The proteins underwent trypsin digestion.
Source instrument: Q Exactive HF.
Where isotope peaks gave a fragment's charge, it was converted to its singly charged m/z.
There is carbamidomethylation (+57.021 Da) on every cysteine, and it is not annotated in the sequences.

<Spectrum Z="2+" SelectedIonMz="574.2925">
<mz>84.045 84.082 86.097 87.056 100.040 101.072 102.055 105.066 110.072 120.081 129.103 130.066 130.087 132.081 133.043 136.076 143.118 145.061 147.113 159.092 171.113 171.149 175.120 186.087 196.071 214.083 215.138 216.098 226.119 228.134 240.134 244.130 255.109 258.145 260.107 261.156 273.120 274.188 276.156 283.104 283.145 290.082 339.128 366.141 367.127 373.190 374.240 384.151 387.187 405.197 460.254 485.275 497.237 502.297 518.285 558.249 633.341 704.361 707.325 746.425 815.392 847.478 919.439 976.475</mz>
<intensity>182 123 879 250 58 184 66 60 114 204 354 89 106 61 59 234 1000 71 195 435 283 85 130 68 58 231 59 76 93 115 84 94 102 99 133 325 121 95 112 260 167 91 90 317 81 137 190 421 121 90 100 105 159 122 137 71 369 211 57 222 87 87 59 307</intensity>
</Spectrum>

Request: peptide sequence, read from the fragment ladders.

Since the precursor at m/z 574.2925 has charge 2+, its neutral mass is 1146.570 Da.

y ladder, starting at 19.018 for water plus a proton, read from the C-terminus:
y1 147.113: +128.095 = K
y2 261.156: +114.043 = N
y3 374.240: +113.084 = L/I
y4 502.297: +128.057 = Q
y5 633.341: +131.044 = M
y6 746.425: +113.084 = L/I
y7 847.478: +101.053 = T
Delta (MH+ - last y): 300.10 = an unresolved gap

For the b series, read from the N-terminus and start from a proton (1.007):
b1 100.040: +99.033 = A with the terminal +27.99
b2 214.083: +114.043 = N

The complement of y 847.478 lies 87.02 from b 214.083: S

[Formyl]-ANSTIMQLNK is the matched peptide, and its calculated mass is 1146.570 Da. Note that the steps do not separate L from I.

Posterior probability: 90%
Assignments: 147.113 y1, 261.156 y2, 374.240 y3, 502.297 y4, 633.341 y5, 746.425 y6, 847.478 y7, 100.040 b1, 214.083 b2, 129.103 y1-H2O, 130.087 y1-NH3, 244.130 y2-NH3, 485.275 y4-NH3, 196.071 b2-H2O, 283.104 b3-H2O, 384.151 b4-H2O, 497.237 b5-H2O, 186.087 a2, 273.120 a3, 373.190 internal IMQ, 84.045 Imm-Q-NH3, 84.082 Imm-K-NH3, 86.097 Imm-L/I, 87.056 Imm-N, 101.072 Imm-Q